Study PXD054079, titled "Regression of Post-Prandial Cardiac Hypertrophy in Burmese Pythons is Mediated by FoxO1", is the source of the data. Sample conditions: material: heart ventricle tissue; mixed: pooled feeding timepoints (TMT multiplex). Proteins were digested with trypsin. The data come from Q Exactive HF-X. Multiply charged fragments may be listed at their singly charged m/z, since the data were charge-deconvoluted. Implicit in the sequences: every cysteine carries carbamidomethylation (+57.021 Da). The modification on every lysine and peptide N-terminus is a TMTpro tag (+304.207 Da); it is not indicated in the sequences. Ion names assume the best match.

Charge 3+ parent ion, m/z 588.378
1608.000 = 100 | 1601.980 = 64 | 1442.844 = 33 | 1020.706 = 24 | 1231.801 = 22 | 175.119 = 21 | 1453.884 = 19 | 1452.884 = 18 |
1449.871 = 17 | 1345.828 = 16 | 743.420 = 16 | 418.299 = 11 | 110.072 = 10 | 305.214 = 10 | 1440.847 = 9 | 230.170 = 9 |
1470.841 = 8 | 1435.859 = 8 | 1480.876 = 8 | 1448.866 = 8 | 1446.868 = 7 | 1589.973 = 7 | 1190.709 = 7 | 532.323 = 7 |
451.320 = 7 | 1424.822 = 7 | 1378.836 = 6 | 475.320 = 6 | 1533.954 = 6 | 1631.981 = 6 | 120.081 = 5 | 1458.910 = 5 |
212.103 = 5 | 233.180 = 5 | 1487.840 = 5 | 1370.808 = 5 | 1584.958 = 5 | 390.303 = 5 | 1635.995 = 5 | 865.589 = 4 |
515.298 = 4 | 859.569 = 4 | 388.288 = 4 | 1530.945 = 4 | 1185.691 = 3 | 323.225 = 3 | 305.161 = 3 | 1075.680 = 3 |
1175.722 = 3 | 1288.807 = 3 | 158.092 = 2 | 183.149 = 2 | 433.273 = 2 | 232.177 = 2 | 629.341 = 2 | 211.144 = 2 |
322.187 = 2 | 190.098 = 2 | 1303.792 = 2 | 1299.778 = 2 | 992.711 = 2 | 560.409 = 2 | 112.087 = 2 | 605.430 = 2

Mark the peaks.
y1 +R 175.119
y2 +F 322.187
y4 +PL 532.323
y6 +PN 743.420
y7 +K 1175.722
y8 +I 1288.807
y9 +G 1345.828
b1 +L 418.299
b2 +G 475.320
b4 +IK 1020.706
b6 +PN 1231.801
y1-NH3 158.092
y2-NH3 305.161
y4-NH3 515.298
y5-NH3 629.341
a1 390.303
a3 560.409
a4 992.711
R-NH3 immonium 112.087
F immonium 120.081
tag ion 305.214

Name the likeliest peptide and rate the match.
LGIKPNPLFR, probability 0.99